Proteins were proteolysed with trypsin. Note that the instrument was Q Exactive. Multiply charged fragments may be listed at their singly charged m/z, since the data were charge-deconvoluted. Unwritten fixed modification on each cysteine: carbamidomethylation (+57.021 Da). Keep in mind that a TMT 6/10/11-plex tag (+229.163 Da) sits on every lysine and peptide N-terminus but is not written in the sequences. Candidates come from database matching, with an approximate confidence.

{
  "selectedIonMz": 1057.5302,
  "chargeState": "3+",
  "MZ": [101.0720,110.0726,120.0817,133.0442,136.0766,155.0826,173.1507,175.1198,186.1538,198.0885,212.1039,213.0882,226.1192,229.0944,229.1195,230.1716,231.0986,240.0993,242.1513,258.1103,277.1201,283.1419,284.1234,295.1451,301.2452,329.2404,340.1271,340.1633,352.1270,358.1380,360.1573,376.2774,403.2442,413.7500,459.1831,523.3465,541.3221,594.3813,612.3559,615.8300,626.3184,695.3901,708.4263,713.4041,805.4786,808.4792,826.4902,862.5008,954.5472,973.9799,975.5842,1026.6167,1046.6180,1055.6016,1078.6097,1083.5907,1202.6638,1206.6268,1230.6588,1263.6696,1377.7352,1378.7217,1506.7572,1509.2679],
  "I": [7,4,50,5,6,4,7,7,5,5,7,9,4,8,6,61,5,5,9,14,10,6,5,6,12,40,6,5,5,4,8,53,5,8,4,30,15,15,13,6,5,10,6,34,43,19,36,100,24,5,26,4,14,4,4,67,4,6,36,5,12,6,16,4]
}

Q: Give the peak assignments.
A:
376.2774,y1+ +K
523.3465,y2+ +F
594.3813,y3+ +A
708.4263,y4+ +N
805.4786,y5+ +P
403.2442,y5++
862.5008,y6+ +G
975.5842,y7+ +L
1046.6180,y8+ +A
1263.6696,y10+ +GC
329.2404,b1+ +V
541.3221,b3+ +PD
612.3559,b4+ +A
713.4041,b5+ +T
826.4902,b6+ +L
954.5472,b7+ +Q
1083.5907,b8+ +E
1230.6588,b9+ +F
1377.7352,b10+ +F
1506.7572,b11+ +E
695.3901,b5-H2O+
808.4792,b6-H2O+
301.2452,a1+
1055.6016,a8+
1202.6638,a9+
155.0826,int GP
212.1039,int PN
213.0882,int PD
229.0944,int GNG
231.0986,int ET
240.0993,int QE-H2O
242.1513,int LQ
258.1103,int QE
277.1201,int EF
283.1419,int PNA
284.1234,int PDA
295.1451,int FF
340.1633,int GPNA
358.1380,int EGNG
626.3184,int PDATLQ
101.0720,imm(Q)
120.0817,imm(F)
133.0442,imm(C(cam))
230.1716,intact tag

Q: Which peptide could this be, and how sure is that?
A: VPDATLQEFFETEGNGCALGPNAFK, 99%